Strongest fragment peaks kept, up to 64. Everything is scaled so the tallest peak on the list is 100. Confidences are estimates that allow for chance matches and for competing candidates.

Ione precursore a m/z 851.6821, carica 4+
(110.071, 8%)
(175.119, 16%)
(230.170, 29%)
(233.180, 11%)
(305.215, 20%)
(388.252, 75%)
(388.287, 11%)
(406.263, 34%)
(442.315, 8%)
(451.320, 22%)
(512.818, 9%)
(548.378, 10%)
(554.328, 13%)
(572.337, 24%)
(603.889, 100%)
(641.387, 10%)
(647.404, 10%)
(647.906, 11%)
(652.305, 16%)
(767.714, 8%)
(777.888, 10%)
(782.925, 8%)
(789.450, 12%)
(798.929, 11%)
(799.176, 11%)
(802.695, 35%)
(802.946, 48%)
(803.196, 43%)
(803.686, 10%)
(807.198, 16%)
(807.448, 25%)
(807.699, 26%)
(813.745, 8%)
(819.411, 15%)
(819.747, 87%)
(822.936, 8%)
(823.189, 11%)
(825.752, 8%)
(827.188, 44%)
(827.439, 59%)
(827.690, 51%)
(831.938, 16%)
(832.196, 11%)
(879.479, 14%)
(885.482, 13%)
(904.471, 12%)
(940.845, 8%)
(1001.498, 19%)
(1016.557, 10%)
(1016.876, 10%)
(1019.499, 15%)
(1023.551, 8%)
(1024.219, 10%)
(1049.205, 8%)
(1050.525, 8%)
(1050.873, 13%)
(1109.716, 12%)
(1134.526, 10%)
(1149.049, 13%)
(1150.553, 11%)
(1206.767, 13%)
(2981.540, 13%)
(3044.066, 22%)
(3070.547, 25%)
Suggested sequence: [TMTpro]-T[Phospho]PS[Phospho]PK[TMTpro]EEDEEAESPPEK[TMTpro]K[TMTpro]
Confidence: 75%
Competing matches: [TMTpro]-TPS[Phospho]PK[TMTpro]EEDEEAES[Phospho]PPEK[TMTpro]K[TMTpro] (confidence 15%)
Protein: Nuclear ubiquitous casein and cyclin-dependent kinase substrate 1 (Nucks1, Q80XU3); Location: 202-219; Taxon: Mus musculus
Assignments for the leading candidate:
(110.071, 8%) (unassigned)
(175.119, 16%) (unassigned)
(230.170, 29%) (unassigned)
(233.180, 11%) (unassigned)
(305.215, 20%) (intact tag)
(388.252, 75%) (unassigned)
(388.287, 11%) (unassigned)
(406.263, 34%) (unassigned)
(442.315, 8%) (y2^2)
(451.320, 22%) (y1)
(512.818, 9%) (unassigned)
(548.378, 10%) (unassigned)
(554.328, 13%) (unassigned)
(572.337, 24%) (unassigned)
(603.889, 100%) (y5^2)
(641.387, 10%) (unassigned)
(647.404, 10%) (y6^2)
(647.906, 11%) (y6^2 13C)
(652.305, 16%) (b3-H3PO4)
(767.714, 8%) (unassigned)
(777.888, 10%) (b8-H3PO4^2)
(782.925, 8%) (unassigned)
(789.450, 12%) (unassigned)
(798.929, 11%) (unassigned)
(799.176, 11%) (unassigned)
(802.695, 35%) (unassigned)
(802.946, 48%) (unassigned)
(803.196, 43%) (unassigned)
(803.686, 10%) (unassigned)
(807.198, 16%) (unassigned)
(807.448, 25%) (unassigned)
(807.699, 26%) (unassigned)
(813.745, 8%) (unassigned)
(819.411, 15%) (unassigned)
(819.747, 87%) (unassigned)
(822.936, 8%) (unassigned)
(823.189, 11%) (unassigned)
(825.752, 8%) (unassigned)
(827.188, 44%) (p-H3PO4^4)
(827.439, 59%) (p-H3PO4^4 13C)
(827.690, 51%) (p-H3PO4^4 13C2)
(831.938, 16%) (unassigned)
(832.196, 11%) (unassigned)
(879.479, 14%) (unassigned)
(885.482, 13%) (y15^3)
(904.471, 12%) (unassigned)
(940.845, 8%) (unassigned)
(1001.498, 19%) (unassigned)
(1016.557, 10%) (unassigned)
(1016.876, 10%) (unassigned)
(1019.499, 15%) (unassigned)
(1023.551, 8%) (unassigned)
(1024.219, 10%) (unassigned)
(1049.205, 8%) (unassigned)
(1050.525, 8%) (unassigned)
(1050.873, 13%) (unassigned)
(1109.716, 12%) (y4)
(1134.526, 10%) (unassigned)
(1149.049, 13%) (unassigned)
(1150.553, 11%) (unassigned)
(1206.767, 13%) (y5)
(2981.540, 13%) (unassigned)
(3044.066, 22%) (unassigned)
(3070.547, 25%) (unassigned)

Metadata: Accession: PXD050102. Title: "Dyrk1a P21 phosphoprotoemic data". The sample was obtained from Mus musculus. Protease used: trypsin. Spectra were acquired by HCD fragmentation; the instrument was Orbitrap Fusion.